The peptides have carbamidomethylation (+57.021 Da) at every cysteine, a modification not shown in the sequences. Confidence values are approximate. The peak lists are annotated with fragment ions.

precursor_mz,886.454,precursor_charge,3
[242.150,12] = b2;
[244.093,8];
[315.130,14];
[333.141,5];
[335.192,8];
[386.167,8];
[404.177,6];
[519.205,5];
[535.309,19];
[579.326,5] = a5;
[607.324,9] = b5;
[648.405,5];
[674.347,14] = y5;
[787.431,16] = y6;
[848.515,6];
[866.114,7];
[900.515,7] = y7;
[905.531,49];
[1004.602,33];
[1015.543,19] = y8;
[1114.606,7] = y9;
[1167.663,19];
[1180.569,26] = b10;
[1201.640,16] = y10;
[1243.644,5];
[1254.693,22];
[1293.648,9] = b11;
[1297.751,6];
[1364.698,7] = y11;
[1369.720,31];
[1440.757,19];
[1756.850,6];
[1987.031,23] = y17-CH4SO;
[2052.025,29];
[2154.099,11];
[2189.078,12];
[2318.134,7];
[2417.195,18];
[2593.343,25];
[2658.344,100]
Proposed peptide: IQVEHPVTEM(ox)IYSVDLIEEQIR [0.90]
Modifications: oxidation on M10
Theoretical neutral mass: 2656.3418 Da
Matched intensity: 26%
Cleavages seen: 10 of 21
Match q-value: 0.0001
Measured neutral mass: 2656.340 Da
Residues the ladder does not order: I1-Q2, V3-H5, P6-M10, E18-R22

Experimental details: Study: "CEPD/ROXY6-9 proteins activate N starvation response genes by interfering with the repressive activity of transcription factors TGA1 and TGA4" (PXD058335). Taxonomy: Arabidopsis thaliana. Sample conditions: strain: Col-0; material: root; treatment: biotin 150 µM, 1 h; extract: streptavidin pull-down of biotinylated proteins. The protease used was trypsin. These spectra were measured on Q Exactive HF. Fragments with a clear isotope pattern were recalculated as singly charged ions.